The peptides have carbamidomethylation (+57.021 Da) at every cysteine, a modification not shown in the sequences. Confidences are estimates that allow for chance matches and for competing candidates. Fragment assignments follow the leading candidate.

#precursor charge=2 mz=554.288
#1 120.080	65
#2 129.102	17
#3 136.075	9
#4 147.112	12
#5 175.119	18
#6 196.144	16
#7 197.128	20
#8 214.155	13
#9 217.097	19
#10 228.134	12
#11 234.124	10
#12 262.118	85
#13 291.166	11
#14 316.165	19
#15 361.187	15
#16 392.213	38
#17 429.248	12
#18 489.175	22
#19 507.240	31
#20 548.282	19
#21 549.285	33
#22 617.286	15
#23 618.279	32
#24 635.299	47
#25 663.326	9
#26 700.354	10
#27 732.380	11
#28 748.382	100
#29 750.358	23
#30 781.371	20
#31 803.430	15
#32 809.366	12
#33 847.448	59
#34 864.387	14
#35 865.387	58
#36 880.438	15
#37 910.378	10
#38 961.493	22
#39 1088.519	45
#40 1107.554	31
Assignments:
781.371 → y6
129.102 → y1-H2O
880.438 → y7
228.134 → b2
147.112 → y1
136.075 → Imm-Y
Likeliest peptide: LNVYNDELK [high, 90%]
Modifications: none
Share of listed intensity explained: 8%
Bonds covered: 3 of 8
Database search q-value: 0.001
Precursor neutral mass: 1106.561 Da
Stretches of unproven order: L1-N2, Y4-L8

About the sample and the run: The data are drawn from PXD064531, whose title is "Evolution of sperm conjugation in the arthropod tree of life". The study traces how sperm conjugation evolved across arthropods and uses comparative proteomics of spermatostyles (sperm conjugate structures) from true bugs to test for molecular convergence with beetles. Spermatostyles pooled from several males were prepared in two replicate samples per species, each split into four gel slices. Experimental condition: organism: Cuerna striata; material: spermatostyles (pooled from several males); extract: SDS-PAGE gel slice, in-gel tryptic digest; fraction: gel slice 2. Proteolytic enzyme: trypsin. The data come from Orbitrap Fusion Lumos.